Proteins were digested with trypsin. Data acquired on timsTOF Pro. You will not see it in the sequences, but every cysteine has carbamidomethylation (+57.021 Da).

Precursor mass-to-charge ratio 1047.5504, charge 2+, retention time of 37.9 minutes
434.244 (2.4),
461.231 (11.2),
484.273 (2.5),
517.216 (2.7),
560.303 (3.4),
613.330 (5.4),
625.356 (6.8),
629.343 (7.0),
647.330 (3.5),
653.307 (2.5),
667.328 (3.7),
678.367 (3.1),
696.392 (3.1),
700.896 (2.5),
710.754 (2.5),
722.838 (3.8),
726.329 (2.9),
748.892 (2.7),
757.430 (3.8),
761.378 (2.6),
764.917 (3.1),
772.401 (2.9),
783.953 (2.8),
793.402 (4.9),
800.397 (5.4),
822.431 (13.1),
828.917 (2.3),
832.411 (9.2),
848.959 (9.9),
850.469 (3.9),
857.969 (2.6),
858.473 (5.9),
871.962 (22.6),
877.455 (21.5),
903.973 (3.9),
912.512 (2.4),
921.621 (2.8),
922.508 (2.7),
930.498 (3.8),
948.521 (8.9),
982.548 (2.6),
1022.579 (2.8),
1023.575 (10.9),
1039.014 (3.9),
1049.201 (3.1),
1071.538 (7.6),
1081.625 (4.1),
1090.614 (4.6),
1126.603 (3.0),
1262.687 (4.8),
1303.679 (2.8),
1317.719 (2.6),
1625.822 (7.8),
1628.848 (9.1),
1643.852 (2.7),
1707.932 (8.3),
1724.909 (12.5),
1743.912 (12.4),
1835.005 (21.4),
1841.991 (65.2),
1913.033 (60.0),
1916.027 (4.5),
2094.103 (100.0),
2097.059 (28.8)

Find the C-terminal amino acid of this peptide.
It is tyrosine (Y).

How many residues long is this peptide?
Peptide length = 20 residues.

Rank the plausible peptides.
VDVFVSNAGSLKPLDTVVAY
ID confidence: high, 99%

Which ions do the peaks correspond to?
y6+ (667.328), y8+ (877.455), y12+ (1262.687), b4+ (461.231), b5+ (560.303), b6+ (647.330), b7+ (761.378), b8+ (832.411), b16+ (1643.852), b16++ (822.431), b17++ (871.962), b18+ (1841.991), b19+ (1913.033), b11-H2O+ (1071.538), b16-H2O+ (1625.822), b17-H2O+ (1724.909), p+ (2094.103)

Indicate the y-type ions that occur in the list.
y6, y8 and y12.

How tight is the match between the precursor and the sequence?
The calculated value is m/z 1047.5595, and the resulting error is -8.7 ppm.

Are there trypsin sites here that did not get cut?
No.